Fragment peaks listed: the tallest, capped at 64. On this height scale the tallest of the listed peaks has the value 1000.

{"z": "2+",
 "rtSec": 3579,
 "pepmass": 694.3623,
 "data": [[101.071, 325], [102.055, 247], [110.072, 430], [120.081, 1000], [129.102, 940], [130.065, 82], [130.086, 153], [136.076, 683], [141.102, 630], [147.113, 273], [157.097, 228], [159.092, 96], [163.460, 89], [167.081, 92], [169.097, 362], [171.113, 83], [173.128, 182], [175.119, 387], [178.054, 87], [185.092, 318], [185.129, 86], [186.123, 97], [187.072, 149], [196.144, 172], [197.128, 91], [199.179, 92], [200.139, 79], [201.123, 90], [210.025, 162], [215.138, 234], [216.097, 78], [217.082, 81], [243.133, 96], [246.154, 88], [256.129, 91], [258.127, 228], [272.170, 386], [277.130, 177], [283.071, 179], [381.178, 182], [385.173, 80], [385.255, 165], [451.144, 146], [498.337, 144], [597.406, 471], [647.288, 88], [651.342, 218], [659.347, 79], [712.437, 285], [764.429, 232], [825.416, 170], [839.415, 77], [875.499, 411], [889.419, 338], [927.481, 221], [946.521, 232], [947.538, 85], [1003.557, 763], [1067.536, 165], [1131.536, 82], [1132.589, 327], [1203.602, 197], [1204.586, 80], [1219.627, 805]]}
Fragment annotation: 1219.627 = y11+, 1003.557 = y9+, 136.076 = imm. Y, 141.102 = a2+, 597.406 = y5+, 875.499 = y7+, 175.119 = y1+, 272.170 = y2+, 169.097 = b2+, 1132.589 = y10+, 185.092 = internal PS, 712.437 = y6+, 102.055 = imm. E, 946.521 = y8+, 157.097 = internal PS-CO, 385.255 = y3+, 187.072 = internal EG, 498.337 = y4+, 167.081 = internal PS-H2O, 256.129 = b3+, 217.082 = internal SE, 385.173 = b4+
Peptide: APSEGAYDVILPR [99%]
Modified residues: none
Chemical formula: C62H98N16O20
Theoretical neutral mass: 1386.7143 Da
Precursor error: -3.1 ppm
Intensity explained: 48%
Precursor neutral mass: 1386.710 Da
Order not shown by the fragments: A1-P2

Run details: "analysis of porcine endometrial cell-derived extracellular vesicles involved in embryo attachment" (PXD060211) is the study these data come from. The biological material was derived from Sus scrofa domesticus. Recorded for this sample: strain: primary endometrial cells; material: extracellular vesicles from cell culture medium; medium: DMEM without fetal bovine serum. Digested with trypsin. Recorded on Q Exactive.